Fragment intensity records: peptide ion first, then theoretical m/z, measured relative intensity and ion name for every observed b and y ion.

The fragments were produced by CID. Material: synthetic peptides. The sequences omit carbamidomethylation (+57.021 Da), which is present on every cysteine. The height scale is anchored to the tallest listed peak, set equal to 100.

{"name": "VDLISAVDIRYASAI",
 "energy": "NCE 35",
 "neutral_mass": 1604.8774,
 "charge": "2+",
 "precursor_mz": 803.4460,
 "mz_array": [908.484, 680.373, 1316.721, 702.380, 1165.621, 737.899, 1007.552, 1082.620, 658.864, 698.408, 793.457, 926.519, 599.340, 1078.589, 1403.753, 524.271, 623.346, 1245.684, 290.171, 328.187, 441.271, 753.912, 813.435, 639.856, 696.398, 1278.705, 397.232, 528.303, 541.814, 1474.790, 361.208, 454.745, 504.280, 583.314],
 "intensity_array": [100.0, 97.9, 87.5, 70.8, 68.8, 64.6, 56.2, 52.1, 41.7, 31.2, 29.2, 29.2, 27.1, 22.9, 20.8, 16.7, 16.7, 16.7, 12.5, 12.5, 12.5, 8.3, 8.3, 6.2, 6.2, 6.2, 4.2, 4.2, 4.2, 4.2, 2.1, 2.1, 2.1, 2.1],
 "ion": ["y8", "y6", "b12", "b13^2", "y11", "b14^2", "y9", "b10", "b12^2", "b7", "y7", "b9", "b6", "y10", "b13", "y5", "b11^2", "b11", "y3", "b3", "b4", "y14^2", "b8", "y12^2", "y13^2", "y12", "y7^2", "b5", "b10^2", "b14", "y4", "y8^2", "y9^2", "y11^2"]}

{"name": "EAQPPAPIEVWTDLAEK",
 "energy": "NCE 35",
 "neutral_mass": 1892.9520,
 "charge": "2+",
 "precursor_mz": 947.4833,
 "mz_array": [783.414, 1300.678, 1565.821, 847.443, 862.430, 1468.768, 594.288, 1090.542, 460.277, 676.351, 961.499],
 "intensity_array": [100.0, 14.0, 11.0, 3.0, 3.0, 3.0, 2.0, 2.0, 1.0, 1.0, 1.0],
 "ion": ["y14^2", "y11", "y14", "y15^2", "y7", "y13", "b6", "y9", "y4", "y6", "y8"]}

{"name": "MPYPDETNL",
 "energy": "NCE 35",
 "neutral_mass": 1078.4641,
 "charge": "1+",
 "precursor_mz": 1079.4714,
 "mz_array": [688.315, 851.378, 948.431, 733.286, 604.244, 834.334, 392.164, 476.235, 591.262],
 "intensity_array": [100.0, 47.0, 37.0, 15.0, 11.0, 10.0, 5.0, 2.0, 1.0],
 "ion": ["y6", "y7", "y8", "b6", "b5", "b7", "b3", "y4", "y5"]}

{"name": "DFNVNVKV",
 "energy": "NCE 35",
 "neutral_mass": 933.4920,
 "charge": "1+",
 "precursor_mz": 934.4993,
 "mz_array": [689.325, 672.404, 819.472, 476.214, 590.257, 459.293, 377.146, 558.361, 817.420, 345.250],
 "intensity_array": [100.0, 62.0, 35.0, 21.0, 21.0, 16.0, 13.0, 7.0, 6.0, 3.0],
 "ion": ["b6", "y6", "y7", "b4", "b5", "y4", "b3", "y5", "b7", "y3"]}

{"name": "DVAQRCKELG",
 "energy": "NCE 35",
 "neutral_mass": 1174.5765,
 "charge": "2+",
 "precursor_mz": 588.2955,
 "mz_array": [494.237, 530.782, 550.779, 481.248, 858.425, 570.299, 961.488, 762.393, 215.103, 446.261, 730.330, 890.451, 429.716, 445.729, 987.468, 286.140, 606.292, 189.123, 318.166],
 "intensity_array": [100.0, 70.0, 68.0, 47.0, 35.0, 20.0, 13.0, 12.0, 11.0, 11.0, 10.0, 7.0, 6.0, 6.0, 5.0, 4.0, 3.0, 2.0, 2.0],
 "ion": ["b8^2", "y9^2", "b9^2", "y8^2", "b7", "b5", "y8", "y6", "b2", "y4", "b6", "y7", "b7^2", "y7^2", "b8", "b3", "y5", "y2", "y3"]}

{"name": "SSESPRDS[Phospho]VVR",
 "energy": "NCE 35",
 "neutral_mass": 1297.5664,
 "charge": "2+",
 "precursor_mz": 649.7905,
 "mz_array": [498.237, 759.327, 454.721, 373.256, 540.254, 1124.462, 406.195, 908.435, 606.274, 274.187, 562.735, 811.382, 644.300, 995.467, 391.146, 926.325, 488.199, 463.666, 304.114, 328.144, 513.200, 655.281, 1025.394, 380.167],
 "intensity_array": [100.0, 70.0, 57.0, 51.0, 47.0, 40.0, 34.0, 23.0, 16.0, 12.0, 9.0, 9.0, 8.0, 6.0, 5.0, 5.0, 4.0, 3.0, 2.0, 2.0, 2.0, 2.0, 2.0, 1.0],
 "ion": ["y8^2", "b7", "y7^2", "y3", "y4", "b10", "y6^2", "y7", "y10^2", "y2", "b10^2", "y6", "b6", "y8", "b4", "b8", "b5", "b8^2", "b3", "y5^2", "b9^2", "y5", "b9", "b7^2"]}